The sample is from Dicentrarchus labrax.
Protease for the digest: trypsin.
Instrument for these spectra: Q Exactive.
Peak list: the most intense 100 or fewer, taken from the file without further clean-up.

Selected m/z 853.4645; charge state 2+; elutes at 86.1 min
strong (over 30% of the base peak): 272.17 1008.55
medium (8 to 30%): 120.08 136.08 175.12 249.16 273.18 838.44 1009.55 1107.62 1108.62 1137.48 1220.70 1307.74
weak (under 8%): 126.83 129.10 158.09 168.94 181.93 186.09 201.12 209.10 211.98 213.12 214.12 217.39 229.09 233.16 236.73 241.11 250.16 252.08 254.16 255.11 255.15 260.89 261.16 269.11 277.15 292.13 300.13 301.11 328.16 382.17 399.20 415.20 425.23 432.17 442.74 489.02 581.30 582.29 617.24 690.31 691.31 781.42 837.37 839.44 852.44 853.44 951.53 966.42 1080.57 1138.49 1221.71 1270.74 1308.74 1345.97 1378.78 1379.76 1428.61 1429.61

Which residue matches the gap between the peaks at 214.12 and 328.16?
The two peaks differ by 114.04; this matches asparagine (N), residue mass 114.04.

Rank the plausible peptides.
{"VNNASLVGIGYTQTLR": "very strong, 99%"}

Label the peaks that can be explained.
1008.55 -> y9, 136.08 -> imm Y, 1107.62 -> y10, 838.44 -> y7, 1009.55 -> y9 iso1, 175.12 -> y1, 1108.62 -> y10 iso1, 1307.74 -> y12, 1220.70 -> y11, 839.44 -> y7 iso1, 1308.74 -> y12 iso1, 328.16 -> b3, 300.13 -> internal NNA, 214.12 -> b2, 201.12 -> internal SL, 781.42 -> y6, 1378.78 -> y13, 186.09 -> internal NA, 158.09 -> y1-NH3, 229.09 -> internal NN, 581.30 -> b6-H2O, 951.53 -> y8, 382.17 -> b4-NH3, 582.29 -> b6-NH3, 1221.71 -> y11 iso1, 399.20 -> b4

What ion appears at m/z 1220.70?
m/z 1220.70 corresponds to y11, i.e. the last 11 residues (LVGIGYTQTLR), charge 1+.

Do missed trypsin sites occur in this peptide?
No missed sites.

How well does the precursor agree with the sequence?
Theoretical m/z = 853.4652, thus error = -0.8 ppm.

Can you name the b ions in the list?
b2, b3 and b4.